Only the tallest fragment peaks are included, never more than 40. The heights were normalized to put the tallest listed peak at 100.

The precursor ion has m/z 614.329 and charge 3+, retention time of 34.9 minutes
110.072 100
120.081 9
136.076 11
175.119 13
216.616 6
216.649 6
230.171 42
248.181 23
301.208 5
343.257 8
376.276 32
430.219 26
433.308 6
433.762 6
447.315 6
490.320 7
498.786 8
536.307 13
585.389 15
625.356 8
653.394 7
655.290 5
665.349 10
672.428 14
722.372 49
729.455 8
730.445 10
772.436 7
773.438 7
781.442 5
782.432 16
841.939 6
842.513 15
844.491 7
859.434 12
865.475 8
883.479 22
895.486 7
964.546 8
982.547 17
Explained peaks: [(376.276, "y1+"), (536.307, "y2+"), (665.349, "y3+"), (722.372, "y4+"), (859.434, "y5+"), (430.219, "y5++"), (343.257, "b1+"), (490.320, "b2+"), (653.394, "b3+"), (782.432, "b4+"), (883.479, "b5+"), (982.547, "b6+"), (865.475, "b5-H2O+"), (964.546, "b6-H2O+"), (110.072, "imm(H)"), (120.081, "imm(F)"), (136.076, "imm(Y)"), (230.171, "tag ion")]
Suggested sequence: (tmt)-IFYETVHGQ(deam)C(cam)K(tmt) (99%)
Mods: a TMT 6/10/11-plex tag on the N-terminus, deamidation on Q9, carbamidomethylation on C10 and a TMT 6/10/11-plex tag on K11
Elemental formula: C78[13C]8H131N17[15N]2O23S
Bond coverage: 10 of 10
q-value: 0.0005
Taxon: Rattus norvegicus
Precursor neutral mass: 1839.965 Da

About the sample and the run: The sample analysed here came from Rattus norvegicus. Experimental condition: material: adenohypophysis; multiplexed conditions: negative control and GnRH (gonadorelin) treated. The proteins were cleaved with trypsin. Tandem mass spectra were obtained on Q Exactive HF by means of HCD fragmentation.